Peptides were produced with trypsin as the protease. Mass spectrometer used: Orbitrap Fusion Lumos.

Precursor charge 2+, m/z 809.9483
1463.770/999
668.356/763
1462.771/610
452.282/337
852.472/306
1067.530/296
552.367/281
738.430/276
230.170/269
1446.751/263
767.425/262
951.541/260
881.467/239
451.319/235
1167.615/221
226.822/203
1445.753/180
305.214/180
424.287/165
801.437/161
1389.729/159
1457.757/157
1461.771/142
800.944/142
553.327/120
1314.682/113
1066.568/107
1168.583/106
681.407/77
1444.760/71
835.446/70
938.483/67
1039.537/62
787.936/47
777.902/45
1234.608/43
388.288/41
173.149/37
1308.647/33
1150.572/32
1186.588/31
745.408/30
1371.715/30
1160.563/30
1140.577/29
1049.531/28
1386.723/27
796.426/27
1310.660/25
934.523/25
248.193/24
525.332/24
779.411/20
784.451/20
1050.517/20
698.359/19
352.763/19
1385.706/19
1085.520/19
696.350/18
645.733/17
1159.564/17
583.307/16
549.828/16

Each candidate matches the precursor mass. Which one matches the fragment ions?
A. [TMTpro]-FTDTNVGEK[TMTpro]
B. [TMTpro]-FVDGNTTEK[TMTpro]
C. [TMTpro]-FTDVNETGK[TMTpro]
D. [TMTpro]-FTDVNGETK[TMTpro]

Option: D; peptide: [TMTpro]-FTDVNGETK[TMTpro]. Matched b and y ions per candidate: 9 for A, 7 for B, 12 for C and 16 for D.

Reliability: secure, 99%
Peak labels: 305.214 = cleaved tag, 424.287 = a(1), 451.319 = y(1), 452.282 = b(1), 525.332 = a(2), 552.367 = y(2), 553.327 = b(2), 668.356 = b(3), 681.407 = y(3), 738.430 = y(4), 767.425 = b(4), 800.944 = precursor-H2O++, 801.437 = precursor-NH3++, 835.446 = y(5)-NH3, 852.472 = y(5), 881.467 = b(5), 934.523 = y(6)-NH3, 938.483 = b(6), 951.541 = y(6), 1039.537 = a(7), 1066.568 = y(7), 1067.530 = b(7), 1140.577 = a(8), 1150.572 = b(8)-H2O, 1167.615 = y(8), 1168.583 = b(8)